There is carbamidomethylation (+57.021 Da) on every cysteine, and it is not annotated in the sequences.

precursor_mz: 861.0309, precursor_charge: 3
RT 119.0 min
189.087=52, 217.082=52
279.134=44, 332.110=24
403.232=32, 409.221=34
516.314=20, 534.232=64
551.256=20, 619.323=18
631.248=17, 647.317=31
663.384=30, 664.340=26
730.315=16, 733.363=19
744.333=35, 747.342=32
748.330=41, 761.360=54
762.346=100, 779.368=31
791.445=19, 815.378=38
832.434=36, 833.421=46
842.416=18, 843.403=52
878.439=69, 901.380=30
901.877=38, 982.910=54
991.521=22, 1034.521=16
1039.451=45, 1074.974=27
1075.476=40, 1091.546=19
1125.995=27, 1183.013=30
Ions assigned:
  901.38 y14²⁺
  982.91 y15²⁺
  1039.45 y16²⁺
  1074.97 y17²⁺
  1183.01 y19²⁺
  217.08 b2
  332.11 b3
  189.09 a2
  901.88 y14²⁺ M+1
  1075.48 y17²⁺ M+1
Likeliest peptide: SEDTALYYCARSPYYAMNYWG
Confidence in the match: probable
Mods: only the fixed ones; Formula: C117H157N27O36S2; Calculated monoisotopic mass: 2580.0726 Da; Precursor error: -0.7 ppm; Share of listed intensity explained: 28%; Cleavages seen: 6 of 20; Observed mass: 2580.071 Da

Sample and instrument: The proteins had been digested by trypsin. Data were collected with HCD fragmentation on Q Exactive HF.